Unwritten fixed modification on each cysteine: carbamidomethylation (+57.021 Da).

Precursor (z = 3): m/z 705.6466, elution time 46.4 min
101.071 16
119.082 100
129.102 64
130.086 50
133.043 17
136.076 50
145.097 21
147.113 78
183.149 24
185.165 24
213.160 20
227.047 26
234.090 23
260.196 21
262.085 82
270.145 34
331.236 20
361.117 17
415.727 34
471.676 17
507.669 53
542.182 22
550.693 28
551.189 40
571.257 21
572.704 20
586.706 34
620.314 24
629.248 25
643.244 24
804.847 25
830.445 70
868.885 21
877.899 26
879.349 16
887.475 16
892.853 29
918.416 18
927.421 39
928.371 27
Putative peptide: TCVEQGWDSALPICEALK plus a potassium ion in place of a proton (+37.956 Da), site not determined
How sure: 40%
Marked peaks:
101.071 16 imm(Q)
119.082 100 ?
129.102 64 y1-H2O
130.086 50 y1-NH3
133.043 17 imm(C(cam))
136.076 50 ?
145.097 21 ?
147.113 78 y1
183.149 24 ?
185.165 24 ?
213.160 20 ?
227.047 26 ?
234.090 23 a2
260.196 21 y2
262.085 82 b2
270.145 34 ?
331.236 20 y3
361.117 17 int. CEA
415.727 34 y7²⁺
471.676 17 ?
507.669 53 ?
542.182 22 ?
550.693 28 ?
551.189 40 ?
571.257 21 int. PICEA
572.704 20 ?
586.706 34 ?
620.314 24 y5
629.248 25 ?
643.244 24 ?
804.847 25 y14-NH3²⁺
830.445 70 y7
868.885 21 y15-H2O²⁺
877.899 26 y15²⁺
879.349 16 ?
887.475 16 ?
892.853 29 ?
918.416 18 y16-H2O²⁺
927.421 39 y16²⁺
928.371 27 ?

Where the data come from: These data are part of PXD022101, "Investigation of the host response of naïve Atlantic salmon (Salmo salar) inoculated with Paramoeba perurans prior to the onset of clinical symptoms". The sample derives from Salmo salar. The sample: material: blood serum. Enzyme: trypsin. Fragmentation: HCD; instrument: Q Exactive.